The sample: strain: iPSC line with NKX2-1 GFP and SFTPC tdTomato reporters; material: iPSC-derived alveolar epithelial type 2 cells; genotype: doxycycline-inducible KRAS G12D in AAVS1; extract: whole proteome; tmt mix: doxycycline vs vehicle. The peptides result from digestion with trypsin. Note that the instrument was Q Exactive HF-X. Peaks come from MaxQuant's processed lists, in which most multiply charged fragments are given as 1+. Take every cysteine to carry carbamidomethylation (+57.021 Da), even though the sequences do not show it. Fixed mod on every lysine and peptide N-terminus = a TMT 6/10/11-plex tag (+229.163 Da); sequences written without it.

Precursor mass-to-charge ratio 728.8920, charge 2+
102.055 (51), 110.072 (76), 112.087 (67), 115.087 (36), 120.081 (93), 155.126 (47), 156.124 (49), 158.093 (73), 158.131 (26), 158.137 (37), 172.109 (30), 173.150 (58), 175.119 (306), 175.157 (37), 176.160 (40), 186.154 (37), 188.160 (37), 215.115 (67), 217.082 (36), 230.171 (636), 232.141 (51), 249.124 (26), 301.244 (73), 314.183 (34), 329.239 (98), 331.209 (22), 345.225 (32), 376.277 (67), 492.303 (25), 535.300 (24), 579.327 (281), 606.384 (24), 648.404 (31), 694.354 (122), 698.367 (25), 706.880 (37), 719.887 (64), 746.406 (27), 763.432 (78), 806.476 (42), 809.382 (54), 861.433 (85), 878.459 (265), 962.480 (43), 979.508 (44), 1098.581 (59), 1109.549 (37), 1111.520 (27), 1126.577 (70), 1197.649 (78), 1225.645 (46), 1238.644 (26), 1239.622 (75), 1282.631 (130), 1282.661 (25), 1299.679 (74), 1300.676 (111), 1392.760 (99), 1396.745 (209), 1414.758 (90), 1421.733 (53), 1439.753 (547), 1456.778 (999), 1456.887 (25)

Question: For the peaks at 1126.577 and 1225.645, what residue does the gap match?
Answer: For a gap of 99.068, the match is valine (V), with residue mass 99.068.

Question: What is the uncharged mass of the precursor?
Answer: In daltons, 1455.769, from (m/z − 1.00728) × 2.

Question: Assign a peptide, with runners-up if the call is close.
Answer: {"VYRDDTFVGR": "confident, 99%"}

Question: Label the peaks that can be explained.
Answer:
175.12 → y(1)+
232.14 → y(2)+
331.21 → y(3)+
579.33 → y(5)+
694.35 → y(6)+
809.38 → y(7)+
329.24 → b(1)+
492.30 → b(2)+
648.40 → b(3)+
763.43 → b(4)+
878.46 → b(5)+
979.51 → b(6)+
1126.58 → b(7)+
1225.65 → b(8)+
1282.66 → b(9)+
158.09 → y(1)-NH3+
215.12 → y(2)-NH3+
314.18 → y(3)-NH3+
1111.52 → y(9)-NH3+
746.41 → b(4)-NH3+
861.43 → b(5)-NH3+
962.48 → b(6)-NH3+
1109.55 → b(7)-NH3+
301.24 → a(1)+
1098.58 → a(7)+
1197.65 → a(8)+
719.89 → precursor-H2O++
1456.78 → precursor+
112.09 → imm R-NH3
120.08 → imm F
230.17 → cleaved tag